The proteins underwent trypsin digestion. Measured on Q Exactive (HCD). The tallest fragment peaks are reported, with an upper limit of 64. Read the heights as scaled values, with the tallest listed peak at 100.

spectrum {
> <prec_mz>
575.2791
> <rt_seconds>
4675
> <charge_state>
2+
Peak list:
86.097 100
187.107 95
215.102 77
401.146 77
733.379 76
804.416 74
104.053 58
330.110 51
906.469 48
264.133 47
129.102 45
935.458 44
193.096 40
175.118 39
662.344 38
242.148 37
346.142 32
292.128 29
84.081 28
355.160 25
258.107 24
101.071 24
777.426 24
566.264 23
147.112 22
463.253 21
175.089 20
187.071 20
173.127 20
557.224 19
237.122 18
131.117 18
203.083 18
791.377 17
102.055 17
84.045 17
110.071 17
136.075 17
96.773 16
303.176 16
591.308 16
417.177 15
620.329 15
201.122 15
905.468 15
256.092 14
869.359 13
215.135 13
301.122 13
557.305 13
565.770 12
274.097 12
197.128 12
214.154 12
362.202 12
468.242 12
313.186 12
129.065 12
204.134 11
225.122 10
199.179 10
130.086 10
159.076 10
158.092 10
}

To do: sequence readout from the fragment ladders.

The uncharged mass of the precursor at m/z 575.2791 (2+) is 1148.544 Da.

In the y series, reading runs from the C-terminus and begins at water plus a proton (19.018):
y1 147.112: +128.094 = K
y2 204.134: +57.022 = G
y4 362.202: +158.068 = possibly A + S, or G + T
y5 463.253: +101.051 = T
y6 591.308: +128.055 = Q
y7 662.344: +71.036 = A
y8 733.379: +71.035 = A
y9 804.416: +71.037 = A
y10 935.458: +131.042 = M
Intact peptide (MH+) less the final y ion: 214.09 = possibly D + V

Reading the b ions from the N-terminus, with a proton (1.007) as the start:
b2 215.102: +214.095 = possibly D + V
b3 346.142: +131.040 = M
b4 417.177: +71.035 = A

What the steps support is [214.095 Da]MAAAQT[158.068 Da]GK; they leave the rest open.

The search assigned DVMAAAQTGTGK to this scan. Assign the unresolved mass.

Gap 214.095 -> DV (214.095)
Gap 158.068 -> GT (158.069)
Total: 1148.550 Da calculated, 1148.544 Da from the precursor.

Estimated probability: 0.99
What each peak is:
147.112	y1
204.134	y2
362.202	y4
463.253	y5
591.308	y6
662.344	y7
733.379	y8
804.416	y9
935.458	y10
215.102	b2
346.142	b3
417.177	b4
129.102	y1-H2O
130.086	y1-NH3
187.107	a2
84.045	Imm-Q-NH3
84.081	Imm-K-NH3
101.071	Imm-Q
104.053	Imm-M